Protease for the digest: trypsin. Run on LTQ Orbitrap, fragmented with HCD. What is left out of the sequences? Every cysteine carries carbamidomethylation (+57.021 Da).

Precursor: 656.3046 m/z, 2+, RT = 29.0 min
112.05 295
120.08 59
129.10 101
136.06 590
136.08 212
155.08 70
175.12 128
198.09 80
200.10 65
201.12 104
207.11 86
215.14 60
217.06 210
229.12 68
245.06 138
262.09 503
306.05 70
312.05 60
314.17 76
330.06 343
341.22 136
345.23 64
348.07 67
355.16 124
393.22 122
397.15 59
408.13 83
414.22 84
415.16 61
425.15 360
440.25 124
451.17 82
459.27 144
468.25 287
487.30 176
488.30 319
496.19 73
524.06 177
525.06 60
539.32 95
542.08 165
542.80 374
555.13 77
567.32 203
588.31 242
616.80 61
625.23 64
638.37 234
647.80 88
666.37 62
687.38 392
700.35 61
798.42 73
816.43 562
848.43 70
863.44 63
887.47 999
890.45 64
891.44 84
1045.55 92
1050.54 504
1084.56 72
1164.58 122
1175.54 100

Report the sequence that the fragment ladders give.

Charge 2+ and m/z 656.3046 put the neutral mass of the precursor at 1310.595 Da.

y ladder (C-terminus first), start = water + proton (19.018):
y1 175.12: +156.10 = R
y3 345.23: +170.11 = tentatively A + V, or G + L/I, order unknown
y4 459.27: +114.04 = N
y5 588.31: +129.04 = E
y6 687.38: +99.07 = V
y7 816.43: +129.05 = E
y8 887.47: +71.04 = A
y9 1050.54: +163.07 = Y
y10 1164.58: +114.04 = N
Subtracting the last y ion from MH+: 147.02 = M(+15.99)

b series, reading in from the N-terminus, initial value a proton (1.007):
b2 262.09: +261.08 = tentatively C(+57.02) + T, or M(+15.99) + N, order unknown
b3 425.15: +163.06 = Y
b4 496.19: +71.04 = A
b5 625.23: +129.04 = E

What the steps support is M[+15.9949]NYAEVEN{170.11}R; they leave the rest open.

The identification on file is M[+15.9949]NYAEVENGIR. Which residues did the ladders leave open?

The gap of 170.11 is GI, calculated 170.106.
Calculated mass 1310.593 Da; observed 1310.595 Da.

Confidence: 99%
Fragment matches: y1+ 175.12; y3+ 345.23; y4+ 459.27; y5+ 588.31; y6+ 687.38; y7+ 816.43; y8+ 887.47; y9+ 1050.54; y10+ 1164.58; b2+ 262.09; b3+ 425.15; b4+ 496.19; b5+ 625.23; y7-H2O+ 798.42; b2-CH4SO+ 198.09; b2-NH3+ 245.06; b3-NH3+ 408.13; a3+ 397.15; precursor-NH3++ 647.80; int. EV-CO 201.12; int. EV 229.12; imm Y 136.08